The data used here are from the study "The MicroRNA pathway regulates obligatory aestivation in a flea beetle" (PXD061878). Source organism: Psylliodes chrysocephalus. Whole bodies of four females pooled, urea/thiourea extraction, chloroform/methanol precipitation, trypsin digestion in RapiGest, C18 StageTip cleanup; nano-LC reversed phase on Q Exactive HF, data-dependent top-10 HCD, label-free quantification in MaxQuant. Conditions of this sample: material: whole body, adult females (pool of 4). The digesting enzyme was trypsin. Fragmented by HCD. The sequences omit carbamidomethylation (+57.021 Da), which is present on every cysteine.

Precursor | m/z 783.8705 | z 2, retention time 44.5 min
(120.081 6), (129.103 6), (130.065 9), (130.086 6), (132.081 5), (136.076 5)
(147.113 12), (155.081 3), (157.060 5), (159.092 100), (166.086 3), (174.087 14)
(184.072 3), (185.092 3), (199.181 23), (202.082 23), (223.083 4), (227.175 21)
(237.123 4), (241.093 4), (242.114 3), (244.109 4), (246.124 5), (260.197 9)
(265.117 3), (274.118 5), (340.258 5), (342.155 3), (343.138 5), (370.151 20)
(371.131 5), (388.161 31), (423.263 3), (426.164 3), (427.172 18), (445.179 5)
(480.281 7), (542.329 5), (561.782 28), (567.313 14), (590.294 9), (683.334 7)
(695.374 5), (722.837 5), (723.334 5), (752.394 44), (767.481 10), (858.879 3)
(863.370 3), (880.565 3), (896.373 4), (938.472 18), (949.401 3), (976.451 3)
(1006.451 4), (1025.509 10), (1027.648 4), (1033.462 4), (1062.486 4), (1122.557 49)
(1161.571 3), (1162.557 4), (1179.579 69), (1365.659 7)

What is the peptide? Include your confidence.
NSWGPSWGQSGYIK - almost certain, 99%

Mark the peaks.
129.103 [y1-18], 130.086 [y1-17], 136.076 [immonium Y], 147.113 [y1], 155.081 [int. GP], 159.092 [immonium W], 174.087 [a2], 184.072 [b2-18], 185.092 [int. PS], 202.082 [b2], 242.114 [int. GPS], 244.109 [int. WG], 246.124 [int. SW-28], 260.197 [y2], 274.118 [int. SW], 370.151 [b3-18], 371.131 [b3-17], 388.161 [b3], 423.263 [y3], 427.172 [b4-18], 445.179 [b4], 480.281 [y4], 561.782 [y10^2], 567.313 [y5], 590.294 [y11^2], 683.334 [y12^2], 695.374 [y6], 752.394 [y7], 938.472 [y8], 1025.509 [y9], 1122.557 [y10], 1161.571 [y11-18], 1162.557 [y11-17], 1179.579 [y11], 1365.659 [y12]

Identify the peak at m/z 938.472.
m/z 938.472 is assigned as y8, that is, the last 8 residues (WGQSGYIK), charge 1+.

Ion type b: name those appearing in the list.
b2, b3 and b4.